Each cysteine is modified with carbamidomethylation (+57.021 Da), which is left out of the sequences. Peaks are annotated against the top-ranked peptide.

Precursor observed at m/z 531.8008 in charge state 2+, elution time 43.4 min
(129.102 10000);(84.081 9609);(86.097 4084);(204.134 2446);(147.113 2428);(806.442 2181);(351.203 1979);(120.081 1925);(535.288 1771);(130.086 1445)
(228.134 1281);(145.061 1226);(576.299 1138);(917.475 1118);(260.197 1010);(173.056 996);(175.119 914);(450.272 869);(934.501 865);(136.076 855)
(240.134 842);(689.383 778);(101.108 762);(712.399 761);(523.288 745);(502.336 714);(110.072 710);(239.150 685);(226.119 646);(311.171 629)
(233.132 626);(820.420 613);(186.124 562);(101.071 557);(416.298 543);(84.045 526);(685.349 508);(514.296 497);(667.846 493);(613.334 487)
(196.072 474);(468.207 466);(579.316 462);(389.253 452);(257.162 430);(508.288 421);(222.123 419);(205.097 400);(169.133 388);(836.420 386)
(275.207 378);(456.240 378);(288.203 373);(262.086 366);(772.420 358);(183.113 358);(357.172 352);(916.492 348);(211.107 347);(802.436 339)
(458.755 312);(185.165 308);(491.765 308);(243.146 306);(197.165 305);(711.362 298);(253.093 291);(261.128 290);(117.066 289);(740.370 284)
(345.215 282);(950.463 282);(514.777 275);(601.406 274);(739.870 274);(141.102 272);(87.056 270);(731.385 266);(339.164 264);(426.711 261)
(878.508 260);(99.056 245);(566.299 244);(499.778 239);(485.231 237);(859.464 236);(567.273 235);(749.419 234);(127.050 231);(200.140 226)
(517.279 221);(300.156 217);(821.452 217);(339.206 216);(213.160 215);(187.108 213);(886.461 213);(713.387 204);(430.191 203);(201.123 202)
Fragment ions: {"immonium E-H2O": 84.045, "immonium K-NH3": 84.081, "immonium L/I": 86.097, "immonium Q": 101.071, "a(1)": 101.108, "immonium F": 120.081, "y(1)-H2O": 129.102, "y(1)-NH3": 130.086, "y(1)": 147.113, "y(2)-H2O": 186.124, "y(2)-NH3": 187.108, "y(2)": 204.134, "b(2)-H2O": 239.150, "b(2)-NH3": 240.134, "b(2)": 257.162, "internal GIE": 300.156, "y(3)": 351.203, "y(4)": 450.272, "b(9) 2+": 458.755, "precursor-NH3 2+": 523.288, "y(5)": 579.316, "b(6)": 613.334, "b(7)": 712.399, "y(7)": 749.419, "y(8)": 806.442, "b(8)": 859.464, "b(9)": 916.492, "y(9)-NH3": 917.475, "y(9)": 934.501}
Peptide matches:
1. KQGGIEVFGK: near certain, 99%
Modifications: none
Calculated mass: 1061.5869 Da
Precursor error: +0.1 ppm
Matched intensity: 60%
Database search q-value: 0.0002
Source protein: Outer membrane protein beta-barrel domain-containing protein (PBR_0800, D8E0H5)
Residues: 149-158
Observed mass: 1061.587 Da
Order taken from the database: G4-I5
Probable co-eluting peptide: INM[+15.9949]ISNDLK/2 at m/z 532.28, with b(2) 228.134, y(2) 260.197, y(5) 576.299, y(6) 689.383, y(7) 836.420, y(8) 950.463

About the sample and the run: Sample from Segatella baroniae B14. Conditions of this sample: strain: B14; material: cells; medium: M2-B. Proteins were subjected to digestion with trypsin. Spectra from Q Exactive HF, fragmentation method HCD.